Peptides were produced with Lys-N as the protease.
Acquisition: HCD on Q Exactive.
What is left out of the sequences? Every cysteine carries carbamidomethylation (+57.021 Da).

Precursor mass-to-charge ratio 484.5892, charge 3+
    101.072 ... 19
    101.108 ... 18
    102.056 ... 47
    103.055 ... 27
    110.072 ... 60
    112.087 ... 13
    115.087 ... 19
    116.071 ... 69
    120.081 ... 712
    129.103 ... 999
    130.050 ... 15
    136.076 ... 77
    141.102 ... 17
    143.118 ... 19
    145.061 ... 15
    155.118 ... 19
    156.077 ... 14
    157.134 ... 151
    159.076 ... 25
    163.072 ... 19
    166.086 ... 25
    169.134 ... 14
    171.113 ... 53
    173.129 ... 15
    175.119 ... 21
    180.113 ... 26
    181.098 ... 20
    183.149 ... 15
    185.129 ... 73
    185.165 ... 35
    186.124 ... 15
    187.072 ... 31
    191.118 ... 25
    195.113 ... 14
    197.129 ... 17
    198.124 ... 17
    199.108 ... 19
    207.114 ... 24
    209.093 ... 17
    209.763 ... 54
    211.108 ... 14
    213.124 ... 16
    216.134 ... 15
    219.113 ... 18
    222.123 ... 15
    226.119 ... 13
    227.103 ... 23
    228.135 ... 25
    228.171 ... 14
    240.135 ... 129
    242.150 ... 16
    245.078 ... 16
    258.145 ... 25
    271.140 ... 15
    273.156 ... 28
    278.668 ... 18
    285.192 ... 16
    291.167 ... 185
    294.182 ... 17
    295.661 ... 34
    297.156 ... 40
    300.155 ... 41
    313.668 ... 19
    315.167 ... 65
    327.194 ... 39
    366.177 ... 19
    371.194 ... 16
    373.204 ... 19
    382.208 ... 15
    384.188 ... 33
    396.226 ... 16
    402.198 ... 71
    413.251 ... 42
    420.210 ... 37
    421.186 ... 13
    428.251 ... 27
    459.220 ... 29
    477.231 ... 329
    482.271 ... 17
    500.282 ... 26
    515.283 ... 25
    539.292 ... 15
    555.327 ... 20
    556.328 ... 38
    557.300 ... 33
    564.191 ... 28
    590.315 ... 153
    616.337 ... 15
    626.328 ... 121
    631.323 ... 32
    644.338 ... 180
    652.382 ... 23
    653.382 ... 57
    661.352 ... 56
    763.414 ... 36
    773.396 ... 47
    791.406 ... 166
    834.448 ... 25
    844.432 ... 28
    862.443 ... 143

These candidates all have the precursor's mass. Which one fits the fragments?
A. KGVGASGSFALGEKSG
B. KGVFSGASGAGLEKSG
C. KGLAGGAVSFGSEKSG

Candidate A.

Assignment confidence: 99%
Assigned peaks: [(120.081, "Imm-F"), (477.231, "y5"), (291.167, "y3"), (644.338, "b8"), (791.406, "b9"), (590.315, "y6"), (157.134, "internal-AL-CO"), (862.443, "b10"), (240.135, "internal-EK-H2O"), (626.328, "b8-H2O"), (185.129, "internal-AL"), (402.198, "y4-H2O"), (315.167, "internal-GEK"), (661.352, "y7"), (171.113, "internal-LG"), (102.056, "Imm-E"), (773.396, "b9-H2O"), (413.251, "b5"), (300.155, "internal-LGE"), (297.156, "internal-GEK-H2O"), (420.210, "y4"), (763.414, "a9"), (295.661, "y6++"), (557.300, "b7"), (187.072, "internal-GE"), (459.220, "y5-H2O"), (273.156, "y3-H2O"), (844.432, "b10-H2O"), (428.251, "internal-LGEK"), (500.282, "b6"), (228.135, "internal-VGA"), (834.448, "a10"), (191.118, "internal-FA-CO"), (258.145, "internal-EK"), (159.076, "internal-AS"), (163.072, "y2"), (313.668, "b8-H2O++"), (143.118, "internal-LG-CO"), (219.113, "internal-FA"), (101.108, "a1"), (482.271, "b6-H2O"), (198.124, "b5-H2O++"), (285.192, "b3"), (371.194, "internal-ALGE"), (396.226, "b5-NH3"), (242.150, "internal-ALG"), (145.061, "y2-H2O"), (539.292, "b7-H2O"), (216.134, "internal-KS"), (186.124, "b2")]